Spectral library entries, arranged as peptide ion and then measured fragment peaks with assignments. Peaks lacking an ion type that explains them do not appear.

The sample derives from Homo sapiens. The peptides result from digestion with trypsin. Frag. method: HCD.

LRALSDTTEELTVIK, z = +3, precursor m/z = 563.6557
129.103	8	y1-H2O
130.087	8	y1-NH3
147.113	43	y1
185.129	8	int. AL
201.124	18	int. LS
260.197	32	y2
359.266	21	y3
370.209	16	b7-H2O^2
379.215	20	b7^2
407.239	16	y7-H2O^2
420.734	48	b8-H2O^2
457.762	7	y8-H2O^2
460.314	51	y4
466.770	22	y8^2
485.253	13	b9-H2O^2
494.261	8	b9^2
541.350	12	b5
557.651	25	p-H2O^3
558.779	16	b10^2
573.399	50	y5
656.372	62	b6
665.849	6	b12^2
702.443	100	y6
739.412	37	b7-H2O
757.422	53	b7
813.474	16	y7-H2O
814.461	6	y7-NH3
831.487	96	y7
840.459	25	b8-H2O
858.467	29	b8
932.533	34	y8
987.511	8	b9
How sure: secure